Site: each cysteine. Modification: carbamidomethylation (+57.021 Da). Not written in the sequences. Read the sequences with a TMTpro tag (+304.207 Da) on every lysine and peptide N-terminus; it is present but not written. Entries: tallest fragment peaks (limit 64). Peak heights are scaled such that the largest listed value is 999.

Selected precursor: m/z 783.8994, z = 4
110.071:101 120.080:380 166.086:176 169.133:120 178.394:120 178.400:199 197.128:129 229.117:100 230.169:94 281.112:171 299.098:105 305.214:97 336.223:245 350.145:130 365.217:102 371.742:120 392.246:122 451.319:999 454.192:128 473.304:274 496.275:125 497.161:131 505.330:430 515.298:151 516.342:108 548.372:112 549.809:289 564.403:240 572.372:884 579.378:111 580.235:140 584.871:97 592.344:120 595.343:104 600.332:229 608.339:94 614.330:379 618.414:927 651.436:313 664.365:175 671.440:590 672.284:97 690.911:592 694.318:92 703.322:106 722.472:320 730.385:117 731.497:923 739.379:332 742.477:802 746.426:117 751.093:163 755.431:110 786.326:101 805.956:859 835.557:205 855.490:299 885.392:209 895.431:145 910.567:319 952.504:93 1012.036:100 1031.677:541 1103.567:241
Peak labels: y1 451.319; y2 564.403; y3 651.436; y4 722.472; y5 835.557; y7 1031.677; y7^2 516.342; y8^2 584.871; y10^2 690.911; y11^2 755.431; y12^2 805.956; y13^2 855.490; b1 392.246; b2 505.330; b3 618.414; b4 731.497; y11-H2O^2 746.426; y16-H3PO4^2 1012.036; PV-CO internal 169.133; PV internal 197.128; EV internal 229.117; PDH internal 350.145; S[+79.9663]EVT internal 497.161; H immonium 110.071; cleaved tag 305.214
Assignment: SILLGS[+79.9663]GDS[+79.9663]EVTEPDHPVLASIK [99%]
Modified residues: phosphorylation on S6 and phosphorylation on S9
Elemental formula: C119[13C]14H222N28[15N]4O49P2
Monoisotopic mass: 3131.5690 Da
Protein: Zinc finger and BTB domain-containing protein 2 (ZBTB2, Q8N680)
Position in protein: 483-505
Protein's organism: Homo sapiens
Measured neutral mass: 3131.568 Da
Order not fixed by the main ion series: G5-E10, P14-D15, P17-V18

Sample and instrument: The sample material stems from Homo sapiens. Recorded for this sample: extract: phosphopeptide enrichment (Fe-NTA). The digestion used trypsin. Fragmentation: HCD; instrument: Orbitrap Fusion Lumos.